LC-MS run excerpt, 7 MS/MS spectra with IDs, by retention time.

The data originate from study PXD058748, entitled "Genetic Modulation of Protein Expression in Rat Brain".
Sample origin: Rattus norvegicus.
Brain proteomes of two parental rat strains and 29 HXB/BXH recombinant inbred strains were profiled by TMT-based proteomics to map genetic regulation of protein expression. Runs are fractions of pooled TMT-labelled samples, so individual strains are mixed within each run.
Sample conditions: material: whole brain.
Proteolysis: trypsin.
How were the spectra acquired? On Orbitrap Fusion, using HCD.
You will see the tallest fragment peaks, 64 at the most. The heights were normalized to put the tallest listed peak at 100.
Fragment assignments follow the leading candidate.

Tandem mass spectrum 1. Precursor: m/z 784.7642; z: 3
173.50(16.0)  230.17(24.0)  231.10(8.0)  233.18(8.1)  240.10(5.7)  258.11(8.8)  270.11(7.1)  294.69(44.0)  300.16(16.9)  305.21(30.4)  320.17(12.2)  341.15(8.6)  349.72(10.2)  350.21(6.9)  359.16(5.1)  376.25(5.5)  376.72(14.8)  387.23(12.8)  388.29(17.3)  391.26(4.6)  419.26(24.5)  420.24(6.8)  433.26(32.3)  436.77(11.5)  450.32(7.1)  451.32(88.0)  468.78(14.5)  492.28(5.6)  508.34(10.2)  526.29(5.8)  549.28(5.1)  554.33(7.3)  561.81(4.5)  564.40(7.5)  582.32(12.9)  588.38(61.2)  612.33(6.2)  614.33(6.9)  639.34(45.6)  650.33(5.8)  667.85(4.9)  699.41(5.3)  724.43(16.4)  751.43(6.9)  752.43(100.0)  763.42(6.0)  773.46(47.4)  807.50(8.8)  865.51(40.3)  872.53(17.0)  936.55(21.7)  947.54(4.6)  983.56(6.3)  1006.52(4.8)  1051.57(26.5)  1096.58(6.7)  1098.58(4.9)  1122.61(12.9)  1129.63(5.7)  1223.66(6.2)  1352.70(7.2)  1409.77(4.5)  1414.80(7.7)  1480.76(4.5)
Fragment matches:
| m/z | ion |
|---|---|
| 752.43 | b(4) |
| 451.32 | y(1) |
| 588.38 | y(2) |
| 773.46 | y(4) |
| 639.34 | b(3) |
| 294.69 | y(2)^2 |
| 865.51 | b(5) |
| 305.21 | cleaved tag |
| 1051.57 | b(7) |
| 419.26 | b(1) |
| 936.55 | b(6) |
| 872.53 | y(5) |
| 300.16 | int. LAD |
| 724.43 | a(4) |
| 1122.61 | b(8) |
| 582.32 | b(2) |
| 387.23 | y(4)^2 |
| 436.77 | y(5)^2 |
| 258.11 | int. EQ |
| 341.15 | int. TEQ-H2O |
| 231.10 | int. TE |
| 554.33 | a(2) |
| 1352.70 | b(10) |
| 350.21 | y(3)-NH3^2 |
| 983.56 | y(6)-NH3 |
| 1223.66 | b(9) |
| 1129.63 | y(7) |
| 240.10 | int. EQ-H2O |
| 492.28 | y(6)-NH3^2 |
| 699.41 | y(3)-NH3 |
| 359.16 | int. TEQ |
| 391.26 | a(1) |
| 1480.76 | b(11) |
Interpretation: [TMTpro]-NYGILADATEQVGQHK[TMTpro] [99%]
PTMs: a TMTpro tag on the N-terminus and a TMTpro tag on K16
Mass error: -1.0 ppm

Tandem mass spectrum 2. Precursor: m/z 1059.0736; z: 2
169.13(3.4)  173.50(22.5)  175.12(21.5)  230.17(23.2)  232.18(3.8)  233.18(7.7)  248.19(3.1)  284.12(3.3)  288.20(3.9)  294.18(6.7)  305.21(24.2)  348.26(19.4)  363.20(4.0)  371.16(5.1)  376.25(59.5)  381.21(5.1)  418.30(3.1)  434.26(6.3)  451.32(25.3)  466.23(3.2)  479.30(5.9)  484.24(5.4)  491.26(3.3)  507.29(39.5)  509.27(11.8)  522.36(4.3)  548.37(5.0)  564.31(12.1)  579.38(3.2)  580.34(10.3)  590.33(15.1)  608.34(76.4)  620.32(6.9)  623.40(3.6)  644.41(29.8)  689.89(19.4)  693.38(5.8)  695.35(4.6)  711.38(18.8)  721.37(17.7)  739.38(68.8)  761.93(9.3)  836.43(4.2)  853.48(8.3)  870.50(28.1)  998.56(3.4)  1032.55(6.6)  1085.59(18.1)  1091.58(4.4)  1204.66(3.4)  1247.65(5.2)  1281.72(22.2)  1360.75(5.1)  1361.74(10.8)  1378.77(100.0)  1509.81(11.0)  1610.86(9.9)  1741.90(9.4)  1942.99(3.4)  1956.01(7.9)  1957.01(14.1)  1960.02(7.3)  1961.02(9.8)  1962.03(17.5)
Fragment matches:
| m/z | ion |
|---|---|
| 1378.77 | y(13) |
| 608.34 | b(3) |
| 739.38 | b(4) |
| 376.25 | b(1) |
| 507.29 | b(2) |
| 644.41 | y(6) |
| 870.50 | y(8) |
| 305.21 | cleaved tag |
| 1281.72 | y(12) |
| 175.12 | y(1) |
| 348.26 | a(1) |
| 689.89 | y(13)^2 |
| 711.38 | a(4) |
| 1085.59 | y(10) |
| 721.37 | b(4)-H2O |
| 590.33 | b(3)-H2O |
| 509.27 | int. PPVSQ |
| 1509.81 | y(14) |
| 1361.74 | y(13)-NH3 |
| 580.34 | a(3) |
| 1610.86 | y(15) |
| 1741.90 | y(16) |
| 853.48 | y(8)-NH3 |
| 294.18 | int. PPV |
| 1032.55 | b(7) |
| 479.30 | a(2) |
| 484.24 | int. PEGSI |
| 1247.65 | b(9) |
| 1360.75 | y(13)-H2O |
| 371.16 | int. PEGS |
| 381.21 | int. PPVS |
| 836.43 | b(5) |
| 288.20 | y(2) |
| 998.56 | y(9) |
| 284.12 | int. PEG |
Interpretation: [TMTpro]-AMTMPPVSQPEGSIVLR [99%]
PTMs: a TMTpro tag on the N-terminus
Mass error: -0.9 ppm
From protein: Spectrin beta chain, non-erythrocytic 2 (Sptbn2, Q9QWN8)
Location: 2352-2368

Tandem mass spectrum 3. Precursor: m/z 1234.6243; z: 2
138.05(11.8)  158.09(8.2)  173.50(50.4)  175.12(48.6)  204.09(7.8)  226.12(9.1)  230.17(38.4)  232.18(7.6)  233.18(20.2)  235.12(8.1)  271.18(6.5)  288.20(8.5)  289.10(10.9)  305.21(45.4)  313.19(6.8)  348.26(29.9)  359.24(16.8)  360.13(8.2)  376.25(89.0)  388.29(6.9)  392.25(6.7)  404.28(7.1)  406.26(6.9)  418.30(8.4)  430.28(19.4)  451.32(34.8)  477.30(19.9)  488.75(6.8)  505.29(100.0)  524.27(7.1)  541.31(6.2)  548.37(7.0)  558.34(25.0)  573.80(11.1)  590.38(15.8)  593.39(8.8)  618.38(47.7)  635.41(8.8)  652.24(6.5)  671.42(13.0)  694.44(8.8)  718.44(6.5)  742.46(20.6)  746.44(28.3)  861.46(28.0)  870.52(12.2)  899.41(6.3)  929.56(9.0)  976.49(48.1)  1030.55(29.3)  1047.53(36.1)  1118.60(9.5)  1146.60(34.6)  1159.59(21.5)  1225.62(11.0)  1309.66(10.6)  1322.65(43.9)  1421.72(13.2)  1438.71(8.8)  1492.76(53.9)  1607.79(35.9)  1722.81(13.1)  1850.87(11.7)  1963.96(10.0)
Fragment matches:
| m/z | ion |
|---|---|
| 505.29 | b(2) |
| 376.25 | b(1) |
| 1492.76 | y(13) |
| 175.12 | y(1) |
| 976.49 | b(6) |
| 618.38 | b(3) |
| 305.21 | cleaved tag |
| 1322.65 | y(11) |
| 1047.53 | b(7) |
| 1607.79 | y(14) |
| 1146.60 | b(8) |
| 348.26 | a(1) |
| 1030.55 | y(9) |
| 746.44 | b(4) |
| 861.46 | b(5) |
| 558.34 | y(5) |
| 1159.59 | y(10) |
| 742.46 | y(7) |
| 477.30 | a(2) |
| 430.28 | y(4) |
| 359.24 | y(3) |
| 590.38 | a(3) |
| 1421.72 | y(12) |
| 1722.81 | y(15) |
| 671.42 | y(6) |
| 870.52 | y(8) |
| 1850.87 | y(16) |
| 1225.62 | precursor-H2O^2 |
| 289.10 | int. C[Carbamidomethyl]Q |
| 1309.66 | b(9) |
| 1963.96 | y(17) |
| 1118.60 | a(8) |
| 1438.71 | b(10) |
| 288.20 | y(2) |
| 158.09 | y(1)-NH3 |
| 360.13 | int. C[Carbamidomethyl]QA |
| 313.19 | int. QAI |
| 718.44 | a(4) |
| 271.18 | y(2)-NH3 |
| 541.31 | y(5)-NH3 |
Interpretation: [TMTpro]-AELQDDAVYEC[Carbamidomethyl]QAIQAAIR [99%]
PTMs: a TMTpro tag on the N-terminus and carbamidomethylation on C11
Mass error: +0.1 ppm

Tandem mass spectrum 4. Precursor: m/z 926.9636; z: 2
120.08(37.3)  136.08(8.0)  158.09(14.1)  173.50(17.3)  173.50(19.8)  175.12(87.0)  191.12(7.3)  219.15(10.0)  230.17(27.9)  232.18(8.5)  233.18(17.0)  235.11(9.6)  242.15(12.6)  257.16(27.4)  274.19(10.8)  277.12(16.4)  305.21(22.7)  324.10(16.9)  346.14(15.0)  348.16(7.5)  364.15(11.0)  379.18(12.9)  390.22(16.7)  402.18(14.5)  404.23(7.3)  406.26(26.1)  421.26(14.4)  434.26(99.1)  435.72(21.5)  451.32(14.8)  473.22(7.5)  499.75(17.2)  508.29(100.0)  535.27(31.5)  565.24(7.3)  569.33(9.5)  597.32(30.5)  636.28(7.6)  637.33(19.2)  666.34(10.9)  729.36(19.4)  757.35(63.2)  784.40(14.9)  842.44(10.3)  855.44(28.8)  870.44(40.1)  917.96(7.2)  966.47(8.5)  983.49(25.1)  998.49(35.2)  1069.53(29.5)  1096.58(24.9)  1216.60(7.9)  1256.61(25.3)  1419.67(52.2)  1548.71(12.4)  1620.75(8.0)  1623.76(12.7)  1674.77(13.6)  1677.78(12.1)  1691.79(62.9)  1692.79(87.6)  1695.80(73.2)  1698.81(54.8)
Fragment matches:
| m/z | ion |
|---|---|
| 508.29 | y(4) |
| 434.26 | b(1) |
| 175.12 | y(1) |
| 757.35 | b(3) |
| 1419.67 | y(11) |
| 870.44 | b(4) |
| 120.08 | immonium F |
| 998.49 | b(5) |
| 597.32 | b(2) |
| 1069.53 | b(6) |
| 855.44 | y(7) |
| 257.16 | y(2)-NH3 |
| 406.26 | a(1) |
| 1256.61 | y(10) |
| 983.49 | y(8) |
| 1096.58 | y(9) |
| 305.21 | cleaved tag |
| 729.36 | a(3) |
| 637.33 | y(5) |
| 324.10 | int. YC[Carbamidomethyl] |
| 277.12 | int. FE |
| 346.14 | int. FES-H2O |
| 784.40 | y(6) |
| 402.18 | int. C[Carbamidomethyl]IQ |
| 421.26 | y(3) |
| 158.09 | y(1)-NH3 |
| 242.15 | int. IQ |
| 364.15 | int. FES |
| 274.19 | y(2) |
| 842.44 | a(4) |
| 235.11 | int. SF |
| 569.33 | a(2) |
| 966.47 | y(8)-NH3 |
| 136.08 | immonium Y |
| 1216.60 | b(7) |
| 348.16 | int. AFE |
| 473.22 | int. C[Carbamidomethyl]IQA |
| 565.24 | int. YC[Carbamidomethyl]IQ |
| 404.23 | y(3)-NH3 |
| 917.96 | precursor-H2O^2 |
Interpretation: [TMTpro]-EYC[Carbamidomethyl]IQAFESFVR [99%]
PTMs: a TMTpro tag on the N-terminus and carbamidomethylation on C3
Mass error: -1.3 ppm
From protein: Cullin-associated NEDD8-dissociated protein 1 (Cand1, P97536)
Location: 273-284

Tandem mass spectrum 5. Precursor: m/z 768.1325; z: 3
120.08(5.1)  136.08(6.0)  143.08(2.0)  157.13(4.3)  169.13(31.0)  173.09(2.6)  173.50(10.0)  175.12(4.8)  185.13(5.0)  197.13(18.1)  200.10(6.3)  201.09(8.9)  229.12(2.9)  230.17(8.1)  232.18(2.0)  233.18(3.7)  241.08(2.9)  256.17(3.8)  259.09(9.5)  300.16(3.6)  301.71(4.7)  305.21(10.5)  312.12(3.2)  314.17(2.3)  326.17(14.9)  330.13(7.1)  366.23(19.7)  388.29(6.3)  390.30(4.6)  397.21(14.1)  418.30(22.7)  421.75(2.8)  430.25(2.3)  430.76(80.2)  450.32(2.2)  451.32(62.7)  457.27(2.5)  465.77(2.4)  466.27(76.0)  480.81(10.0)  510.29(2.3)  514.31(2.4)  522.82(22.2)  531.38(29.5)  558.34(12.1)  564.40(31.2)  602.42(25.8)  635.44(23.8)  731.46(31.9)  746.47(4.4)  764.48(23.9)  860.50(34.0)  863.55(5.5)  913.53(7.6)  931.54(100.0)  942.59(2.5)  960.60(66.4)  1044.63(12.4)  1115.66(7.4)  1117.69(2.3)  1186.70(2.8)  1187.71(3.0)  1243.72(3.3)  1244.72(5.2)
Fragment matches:
| m/z | ion |
|---|---|
| 931.54 | b(6) |
| 960.60 | y(6) |
| 451.32 | y(1) |
| 860.50 | b(5) |
| 731.46 | b(4) |
| 564.40 | y(2) |
| 169.13 | int. VP-CO |
| 531.38 | b(2) |
| 602.42 | b(3) |
| 764.48 | y(4) |
| 635.44 | y(3) |
| 418.30 | b(1) |
| 197.13 | int. VP |
| 326.17 | int. PVE |
| 397.21 | int. PVEA |
| 1044.63 | b(7) |
| 305.21 | cleaved tag |
| 480.81 | y(6)^2 |
| 259.09 | int. EE |
| 201.09 | int. AE |
| 913.53 | b(6)-H2O |
| 1115.66 | b(8) |
| 330.13 | int. AEE |
| 200.10 | int. AAG |
| 863.55 | y(5) |
| 185.13 | int. IA |
| 390.30 | a(1) |
| 746.47 | y(4)-H2O |
| 157.13 | int. IA-CO |
| 256.17 | int. AIA |
| 300.16 | int. VEA |
| 1243.72 | b(10) |
| 312.12 | int. AEE-H2O |
| 1187.71 | b(9) 13C |
| 241.08 | int. EE-H2O |
| 229.12 | int. VE |
| 1186.70 | b(9) |
| 173.09 | int. AE-CO |
| 942.59 | y(6)-H2O |
| 510.29 | int. PVEAL |
| 314.17 | int. IAE |
| 143.08 | int. AA |
Interpretation: [TMTpro]-IIAEEAIAAGVPVEALK[TMTpro] [99%]
PTMs: a TMTpro tag on the N-terminus and a TMTpro tag on K17
Mass error: -2.1 ppm
From protein: Guanylate cyclase soluble subunit alpha-1 (Q8CJD2)
Location: 116-132

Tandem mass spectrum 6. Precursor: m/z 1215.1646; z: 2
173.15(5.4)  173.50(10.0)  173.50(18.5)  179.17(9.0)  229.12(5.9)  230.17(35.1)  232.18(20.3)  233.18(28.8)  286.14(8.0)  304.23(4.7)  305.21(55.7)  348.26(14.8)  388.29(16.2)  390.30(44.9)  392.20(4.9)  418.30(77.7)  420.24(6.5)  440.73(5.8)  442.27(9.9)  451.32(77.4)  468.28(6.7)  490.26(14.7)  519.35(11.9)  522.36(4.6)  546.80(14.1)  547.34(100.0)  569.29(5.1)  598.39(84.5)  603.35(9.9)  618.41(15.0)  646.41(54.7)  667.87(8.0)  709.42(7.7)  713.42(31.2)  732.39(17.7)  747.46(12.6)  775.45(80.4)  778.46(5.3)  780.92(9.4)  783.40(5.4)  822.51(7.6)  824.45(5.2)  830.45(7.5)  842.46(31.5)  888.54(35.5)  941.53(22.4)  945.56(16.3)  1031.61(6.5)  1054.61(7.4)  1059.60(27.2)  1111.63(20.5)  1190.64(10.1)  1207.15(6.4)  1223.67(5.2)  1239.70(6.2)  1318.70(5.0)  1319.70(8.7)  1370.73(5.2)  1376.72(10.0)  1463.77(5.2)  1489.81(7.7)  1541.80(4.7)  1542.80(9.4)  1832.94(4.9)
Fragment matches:
| m/z | ion |
|---|---|
| 547.34 | b(2) |
| 598.39 | y(2) |
| 775.45 | b(4) |
| 418.30 | b(1) |
| 451.32 | y(1) |
| 305.21 | cleaved tag |
| 646.41 | b(3) |
| 390.30 | a(1) |
| 888.54 | b(5) |
| 842.46 | y(4) |
| 713.42 | y(3) |
| 1059.60 | b(7) |
| 941.53 | y(5) |
| 1111.63 | y(7) |
| 945.56 | b(6) |
| 618.41 | a(3) |
| 747.46 | a(4) |
| 519.35 | a(2) |
| 1190.64 | b(8) |
| 1054.61 | y(6) |
| 1031.61 | a(7) |
| 1239.70 | y(8) |
| 229.12 | int. EV |
| 824.45 | y(4)-H2O |
| 1370.73 | y(9) |
| 1318.70 | b(9) |
| 1541.80 | y(11) |
Interpretation: [TMTpro]-LEVELGNMQGLVEDFK[TMTpro] [99%]
PTMs: a TMTpro tag on the N-terminus and a TMTpro tag on K16
Mass error: -0.9 ppm
From protein: Keratin, type II cytoskeletal 8 (Krt8, Q10758)
Location: 161-176

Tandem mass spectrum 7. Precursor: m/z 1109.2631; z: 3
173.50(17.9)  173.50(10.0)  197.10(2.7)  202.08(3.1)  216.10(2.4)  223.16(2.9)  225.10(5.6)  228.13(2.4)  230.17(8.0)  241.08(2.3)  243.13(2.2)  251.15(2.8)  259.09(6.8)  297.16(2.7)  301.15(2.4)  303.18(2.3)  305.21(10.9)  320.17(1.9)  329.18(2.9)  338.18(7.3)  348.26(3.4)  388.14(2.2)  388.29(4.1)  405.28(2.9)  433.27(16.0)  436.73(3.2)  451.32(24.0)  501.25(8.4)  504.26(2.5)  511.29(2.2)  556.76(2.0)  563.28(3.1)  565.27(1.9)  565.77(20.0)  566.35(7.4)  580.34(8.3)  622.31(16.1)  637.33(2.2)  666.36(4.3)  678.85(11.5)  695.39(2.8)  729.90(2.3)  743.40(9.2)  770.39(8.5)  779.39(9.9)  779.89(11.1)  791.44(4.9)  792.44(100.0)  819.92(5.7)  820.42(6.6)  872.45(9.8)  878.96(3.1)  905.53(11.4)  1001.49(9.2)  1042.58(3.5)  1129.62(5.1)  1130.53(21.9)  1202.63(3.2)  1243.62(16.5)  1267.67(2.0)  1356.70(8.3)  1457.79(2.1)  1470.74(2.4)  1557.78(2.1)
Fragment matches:
| m/z | ion |
|---|---|
| 792.44 | y(4) |
| 451.32 | y(1) |
| 1130.53 | b(6) |
| 1243.62 | b(7) |
| 433.27 | b(1) |
| 905.53 | y(5) |
| 305.21 | cleaved tag |
| 872.45 | b(4) |
| 743.40 | b(3) |
| 1001.49 | b(5) |
| 1356.70 | b(8) |
| 580.34 | b(2) |
| 566.35 | y(2) |
| 338.18 | int. LSH |
| 259.09 | int. EE |
| 225.10 | int. SH |
| 1129.62 | y(7) |
| 1042.58 | y(6) |
| 1202.63 | b(18)-NH3^2 |
| 202.08 | int. NS |
| 405.28 | a(1) |
| 329.18 | int. ISQ |
| 223.16 | int. HI-CO |
| 695.39 | y(3) |
| 251.15 | int. HI |
| 197.10 | int. SH-CO |
| 301.15 | int. NSV |
| 1470.74 | b(9) |
| 216.10 | int. SQ |
| 228.13 | int. IN |
| 241.08 | int. EE-H2O |
| 243.13 | int. EL |
| 388.14 | int. EEE |
| 1557.78 | b(10) |
| 1457.79 | y(10) |
| 1267.67 | b(19)^2 |
| 320.17 | int. LSH-H2O |
Interpretation: [TMTpro]-QFYEEELINSVVISQLSHIPEDK[TMTpro] [99%]
PTMs: a TMTpro tag on the N-terminus and a TMTpro tag on K23
Mass error: -1.9 ppm
From protein: Tuberin (Tsc2, P49816)
Location: 478-500